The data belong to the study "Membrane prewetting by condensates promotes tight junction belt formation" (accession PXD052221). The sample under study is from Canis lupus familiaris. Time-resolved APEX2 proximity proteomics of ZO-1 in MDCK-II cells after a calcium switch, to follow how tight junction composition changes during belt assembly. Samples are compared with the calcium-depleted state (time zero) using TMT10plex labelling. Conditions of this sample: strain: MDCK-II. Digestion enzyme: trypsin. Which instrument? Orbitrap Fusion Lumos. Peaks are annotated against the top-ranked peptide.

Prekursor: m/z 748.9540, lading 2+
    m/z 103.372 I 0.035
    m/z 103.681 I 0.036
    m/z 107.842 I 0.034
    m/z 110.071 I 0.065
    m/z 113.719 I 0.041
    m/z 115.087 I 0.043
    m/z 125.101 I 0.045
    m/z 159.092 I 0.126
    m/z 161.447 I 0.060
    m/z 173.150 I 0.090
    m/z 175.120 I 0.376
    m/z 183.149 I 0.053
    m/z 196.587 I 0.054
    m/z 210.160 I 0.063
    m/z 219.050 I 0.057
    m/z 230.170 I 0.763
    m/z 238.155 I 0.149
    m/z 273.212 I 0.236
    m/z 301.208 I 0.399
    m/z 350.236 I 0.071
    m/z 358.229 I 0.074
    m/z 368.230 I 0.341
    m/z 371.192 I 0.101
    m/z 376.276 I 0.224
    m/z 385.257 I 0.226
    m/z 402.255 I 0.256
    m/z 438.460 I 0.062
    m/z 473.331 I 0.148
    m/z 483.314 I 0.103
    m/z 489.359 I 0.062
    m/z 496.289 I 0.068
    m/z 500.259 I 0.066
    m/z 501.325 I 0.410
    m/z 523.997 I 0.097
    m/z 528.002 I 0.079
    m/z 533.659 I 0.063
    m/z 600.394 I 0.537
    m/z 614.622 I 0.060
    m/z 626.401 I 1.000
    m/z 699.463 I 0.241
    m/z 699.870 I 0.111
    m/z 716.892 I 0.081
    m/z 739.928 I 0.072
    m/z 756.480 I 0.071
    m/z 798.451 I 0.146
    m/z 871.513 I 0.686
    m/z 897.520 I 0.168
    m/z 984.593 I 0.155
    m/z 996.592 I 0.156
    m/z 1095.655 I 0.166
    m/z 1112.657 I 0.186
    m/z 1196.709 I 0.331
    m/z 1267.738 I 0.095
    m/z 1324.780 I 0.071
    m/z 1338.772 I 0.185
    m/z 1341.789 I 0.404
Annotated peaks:
626.40,y5
230.17,cleaved tag
871.51,b7
600.39,b4
501.33,b3
301.21,b1
175.12,y1
368.23,y3-NH3
1196.71,y11
402.26,b2
699.46,b5
273.21,a1
385.26,y3
1112.66,b9
897.52,y8
1095.66,y10
996.59,y9
984.59,b8
473.33,a3
798.45,y7
483.31,b3-H2O
371.19,int VVGD
756.48,b6
496.29,y4-NH3
Leading candidate: [TMT6plex]-ATVVVGDLQPLR
Estimated confidence: 0.99
Next best: none
Chemical formula: C64[13C]4H118N17[15N]O19
Monoisotopic mass: 1495.8925 Da
Mass error: +0.6 ppm
Share of listed intensity explained: 72%
Cleavages seen: 10 of 11
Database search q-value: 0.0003
Protein match: SLX9 ribosome biosis factor (SLX9, A0A8C0RTA5)
Residues: 130-141
Neutral mass: 1495.893 Da
Stretches of unproven order: P10-L11